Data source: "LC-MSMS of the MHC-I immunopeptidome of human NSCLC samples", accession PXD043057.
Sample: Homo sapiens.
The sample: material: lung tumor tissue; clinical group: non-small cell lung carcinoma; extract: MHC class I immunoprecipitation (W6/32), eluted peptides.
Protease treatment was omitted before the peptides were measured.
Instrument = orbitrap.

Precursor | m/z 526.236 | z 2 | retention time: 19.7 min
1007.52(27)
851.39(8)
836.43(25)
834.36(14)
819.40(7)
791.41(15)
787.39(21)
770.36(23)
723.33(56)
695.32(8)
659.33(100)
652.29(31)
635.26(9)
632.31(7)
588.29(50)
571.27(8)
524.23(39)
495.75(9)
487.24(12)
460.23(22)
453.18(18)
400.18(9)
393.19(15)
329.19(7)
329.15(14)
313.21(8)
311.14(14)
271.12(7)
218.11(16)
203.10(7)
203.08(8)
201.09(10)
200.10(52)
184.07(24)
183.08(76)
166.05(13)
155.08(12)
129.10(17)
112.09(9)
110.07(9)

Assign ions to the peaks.
imm R-NH3 at 112.09, y1 at 166.05, b2-H2O at 183.08, b2 at 201.09, b3-H2O at 311.14, b3 at 329.15, y3-CH4SO at 329.19, y3 at 393.19, b4 at 400.18, y4-CH4SO at 460.23, int AQMR at 487.24, y4 at 524.23, y5-CH4SO at 588.29, y5-NH3 at 635.26, y5 at 652.29, y6-CH4SO at 659.33, y6 at 723.33, y7-CH4SO at 787.39, y7-NH3 at 834.36, y7 at 851.39

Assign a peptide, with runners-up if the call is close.
#1 [Acetyl]-SAQAQMRAM[Oxidation] (0.99)

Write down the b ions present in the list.
b2, b3 and b4.

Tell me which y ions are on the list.
y1, y3, y4, y5, y6 and y7.

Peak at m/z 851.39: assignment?
m/z: 851.39 | Ion: y7 | Description: the last 7 residues (QAQMRAM), charge 1+